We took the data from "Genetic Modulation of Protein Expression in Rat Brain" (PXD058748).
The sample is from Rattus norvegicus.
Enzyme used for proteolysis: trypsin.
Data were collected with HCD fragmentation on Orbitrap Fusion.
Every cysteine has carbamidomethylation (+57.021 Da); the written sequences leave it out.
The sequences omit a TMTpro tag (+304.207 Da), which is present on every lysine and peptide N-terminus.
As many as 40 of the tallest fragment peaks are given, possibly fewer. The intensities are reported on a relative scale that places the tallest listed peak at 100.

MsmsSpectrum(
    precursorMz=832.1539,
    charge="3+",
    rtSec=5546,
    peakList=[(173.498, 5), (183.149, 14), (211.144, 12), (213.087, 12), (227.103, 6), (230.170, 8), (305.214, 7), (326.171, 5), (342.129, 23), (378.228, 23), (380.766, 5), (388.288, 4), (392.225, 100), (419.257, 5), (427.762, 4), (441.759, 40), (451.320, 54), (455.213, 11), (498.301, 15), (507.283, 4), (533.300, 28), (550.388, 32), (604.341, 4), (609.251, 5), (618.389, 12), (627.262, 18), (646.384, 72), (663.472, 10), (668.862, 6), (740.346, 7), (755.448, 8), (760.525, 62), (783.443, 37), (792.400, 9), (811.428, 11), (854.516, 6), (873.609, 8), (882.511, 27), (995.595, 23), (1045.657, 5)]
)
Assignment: NNLHVLPDELGDLPLVK
How sure: firm, 99%
Matched intensity: 90%
Backbone bonds with an ion: 14 of 16
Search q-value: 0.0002
Neutral mass: 2493.440 Da
Residues whose order the peaks leave open: P7-D8, G11-D12
Labelled peaks: 451.320 [y1], 550.388 [y2], 663.472 [y3], 760.525 [y4], 380.766 [y4^2], 873.609 [y5], 1045.657 [y7], 419.257 [b1], 533.300 [b2], 646.384 [b3], 783.443 [b4], 392.225 [b4^2], 882.511 [b5], 441.759 [b5^2], 995.595 [b6], 498.301 [b6^2], 604.341 [b8^2], 668.862 [b9^2], 811.428 [b12^2], 618.389 [a3], 755.448 [a4], 854.516 [a5], 183.149 [internal LP-CO], 211.144 [internal LP], 213.087 [internal PD], 326.171 [internal LPD], 342.129 [internal PDE], 455.213 [internal LPDE], 627.262 [internal PDELGD], 305.214 [intact tag]